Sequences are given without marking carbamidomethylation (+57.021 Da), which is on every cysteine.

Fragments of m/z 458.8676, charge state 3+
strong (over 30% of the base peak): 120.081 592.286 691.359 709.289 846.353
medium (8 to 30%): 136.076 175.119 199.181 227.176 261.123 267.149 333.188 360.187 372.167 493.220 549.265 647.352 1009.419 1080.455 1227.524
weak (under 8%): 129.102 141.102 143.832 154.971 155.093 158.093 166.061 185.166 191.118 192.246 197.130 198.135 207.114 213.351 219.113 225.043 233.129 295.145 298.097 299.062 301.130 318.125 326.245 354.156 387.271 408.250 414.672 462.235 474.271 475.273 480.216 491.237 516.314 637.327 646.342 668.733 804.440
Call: FFAYHCSETGR
Reliability: almost certain, 99%
Modifications: only the fixed ones
Calculated mass: 1373.5823 Da
Precursor mass error: -0.9 ppm
Source protein: WD repeat and FYVE domain-containing protein 2 (LOC113493185, A0A7E5VEY9)
Organism: Trichoplusia ni
Measured neutral mass: 1373.581 Da
Matched peaks: 120.081 (Imm-F) | 136.076 (Imm-Y) | 158.093 (y1-NH3) | 175.119 (y1) | 191.118 (int. FA-CO) | 219.113 (int. FA) | 267.149 (a2) | 295.145 (b2) | 298.097 (int. HC) | 301.130 (int. YH) | 333.188 (y3) | 372.167 (int. AYH) | 414.672 (y7-H2O 2+) | 462.235 (y4) | 549.265 (y5) | 709.289 (y6) | 846.353 (y7) | 1009.419 (y8) | 1080.455 (y9) | 1227.524 (y10)

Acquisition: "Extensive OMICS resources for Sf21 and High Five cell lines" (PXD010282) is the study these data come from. The study's record names Spodoptera frugiperda and Trichoplusia ni. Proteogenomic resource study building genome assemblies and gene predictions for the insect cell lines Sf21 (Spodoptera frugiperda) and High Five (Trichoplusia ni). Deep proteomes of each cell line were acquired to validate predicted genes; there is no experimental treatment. Conditions of this sample: strain: High Five; material: cells; extract: tryptic peptides, high pH reversed-phase prefractionated; method: MaxQuant Andromeda peak list, HCD FTMS. Digestion protease: trypsin. These are deconvoluted peaks, so an ion of higher charge, the precursor included, can appear at its 1+ m/z.